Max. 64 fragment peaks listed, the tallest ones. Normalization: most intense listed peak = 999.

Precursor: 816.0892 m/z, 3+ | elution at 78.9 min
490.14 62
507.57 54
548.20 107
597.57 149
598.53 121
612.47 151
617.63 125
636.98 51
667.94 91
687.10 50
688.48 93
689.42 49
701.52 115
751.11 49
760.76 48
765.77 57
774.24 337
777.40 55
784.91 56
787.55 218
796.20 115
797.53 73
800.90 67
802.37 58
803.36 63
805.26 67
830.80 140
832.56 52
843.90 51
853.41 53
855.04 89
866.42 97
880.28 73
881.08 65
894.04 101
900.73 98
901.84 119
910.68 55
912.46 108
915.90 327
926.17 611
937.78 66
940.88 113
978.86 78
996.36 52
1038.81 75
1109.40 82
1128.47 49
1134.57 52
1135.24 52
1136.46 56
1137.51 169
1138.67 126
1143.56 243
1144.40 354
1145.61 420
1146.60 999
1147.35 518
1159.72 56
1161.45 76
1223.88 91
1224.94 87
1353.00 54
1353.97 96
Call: [+304.2071]-YEPERDEWHLVAPMLTR - firm, 99%
Calculated monoisotopic mass: 2445.2436 Da; Intensity explained: 24%; Cleavages seen: 6 of 16; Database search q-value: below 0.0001; Taxon: Homo sapiens; Measured neutral mass: 2445.246 Da; Order taken from the database: Y1-E2, P3-D6, E7-H9, P13-R17
Annotated peaks:
ion	m/z
b6^2+	548.20
b2	597.57
y10^2+ or b7^2+	612.47
y5	617.63
y6	688.48
y6 isotope	689.42
b9^2+	774.24
y7	787.55
b10^2+	830.80
b11^2+	880.28
y8	900.73
b12^2+	915.90
y10 or b7	1223.88
y11	1353.00

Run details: organism=Homo sapiens. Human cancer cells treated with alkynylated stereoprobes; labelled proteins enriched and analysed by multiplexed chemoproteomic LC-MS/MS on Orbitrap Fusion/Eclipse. Sample details: strain: Ramos; material: cells. The digestion used trypsin. Which fragmentation method? CID. The fragment scans are low resolution (about ±0.5 m/z).